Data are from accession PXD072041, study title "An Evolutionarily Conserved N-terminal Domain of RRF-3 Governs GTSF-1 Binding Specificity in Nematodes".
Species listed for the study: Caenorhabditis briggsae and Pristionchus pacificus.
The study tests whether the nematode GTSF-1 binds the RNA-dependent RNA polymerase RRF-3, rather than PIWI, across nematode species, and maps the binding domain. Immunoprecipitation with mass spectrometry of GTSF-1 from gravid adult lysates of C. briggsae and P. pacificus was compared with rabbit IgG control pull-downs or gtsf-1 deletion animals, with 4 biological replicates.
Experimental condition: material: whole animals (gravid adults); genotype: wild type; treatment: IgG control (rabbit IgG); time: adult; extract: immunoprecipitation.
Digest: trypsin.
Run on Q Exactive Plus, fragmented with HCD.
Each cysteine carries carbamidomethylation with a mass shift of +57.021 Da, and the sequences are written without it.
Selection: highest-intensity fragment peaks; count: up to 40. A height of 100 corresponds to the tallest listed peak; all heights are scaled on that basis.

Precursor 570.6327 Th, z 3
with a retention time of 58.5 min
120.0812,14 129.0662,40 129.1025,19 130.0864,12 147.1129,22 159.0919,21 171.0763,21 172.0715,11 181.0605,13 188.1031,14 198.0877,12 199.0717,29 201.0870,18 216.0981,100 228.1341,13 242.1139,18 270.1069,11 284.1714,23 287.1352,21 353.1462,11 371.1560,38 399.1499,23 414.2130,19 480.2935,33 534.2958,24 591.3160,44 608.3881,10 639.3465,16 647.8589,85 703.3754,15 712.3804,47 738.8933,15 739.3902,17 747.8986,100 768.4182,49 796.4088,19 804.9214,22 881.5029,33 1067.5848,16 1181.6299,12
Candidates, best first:
1) TNAELNWICKPVHK, confident
Modifications: only the fixed ones
Calculated monoisotopic mass: 1708.8719 Da
Precursor error: +2.5 ppm
Share of listed intensity explained: 85%
Backbone bonds with an ion: 12 of 13
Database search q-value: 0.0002
Observed mass: 1708.876 Da
Order not shown by the fragments: P11-V12
Peak identities:
mz,ion
129.1025,y1-H2O
130.0864,y1-NH3
147.1129,y1
159.0919,immonium W
188.1031,a2
198.0877,b2-H2O
199.0717,b2-NH3
201.0870,int(AE)
216.0981,b2
228.1341,int(LN)
270.1069,b3-NH3
284.1714,y2
287.1352,b3
399.1499,b4-NH3
414.2130,int(LNW)
480.2935,y4
534.2958,y8(2+)
591.3160,y9(2+)
608.3881,y5
639.3465,y10-NH3(2+)
647.8589,y10(2+)
703.3754,y11-H2O(2+)
712.3804,y11(2+)
738.8933,y12-H2O(2+)
739.3902,y12-NH3(2+)
747.8986,y12(2+)
768.4182,y6
796.4088,y13-NH3(2+)
804.9214,y13(2+)
881.5029,y7
1067.5848,y8
1181.6299,y9